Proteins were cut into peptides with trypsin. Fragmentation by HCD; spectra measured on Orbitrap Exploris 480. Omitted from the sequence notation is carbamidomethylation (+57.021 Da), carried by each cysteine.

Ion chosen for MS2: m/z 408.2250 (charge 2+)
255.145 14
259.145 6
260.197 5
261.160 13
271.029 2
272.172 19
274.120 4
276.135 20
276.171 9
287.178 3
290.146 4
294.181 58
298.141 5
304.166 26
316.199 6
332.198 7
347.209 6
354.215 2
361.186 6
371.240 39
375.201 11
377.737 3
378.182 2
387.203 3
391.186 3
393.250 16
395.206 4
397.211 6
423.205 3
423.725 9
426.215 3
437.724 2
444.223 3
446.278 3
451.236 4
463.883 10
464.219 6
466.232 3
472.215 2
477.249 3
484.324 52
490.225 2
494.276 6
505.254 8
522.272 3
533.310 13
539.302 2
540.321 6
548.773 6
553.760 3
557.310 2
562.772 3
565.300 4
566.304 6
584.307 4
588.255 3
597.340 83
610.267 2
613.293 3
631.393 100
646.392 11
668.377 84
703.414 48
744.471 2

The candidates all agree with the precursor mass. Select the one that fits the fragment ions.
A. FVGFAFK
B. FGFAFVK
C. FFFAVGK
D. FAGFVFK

The answer is D. Ion types: b and y; matched: 5 for A, 3 for B, 2 for C and 8 for D.

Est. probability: 99%
Ion assignments:
668.38 → y6
597.34 → y5
294.18 → y2
304.17 → internal-GFV
276.14 → b3
393.25 → y3
375.20 → internal-AGFV
276.17 → y2-18
494.28 → a5
540.32 → y4
395.21 → a4
451.24 → internal-GFVF
423.21 → b4
522.27 → b5
Probable second peptide in the scan: ALFLVPR (2+, m/z 408.26): y2 272.17, b3 332.20, y3 371.24, y4 484.32, y5 631.39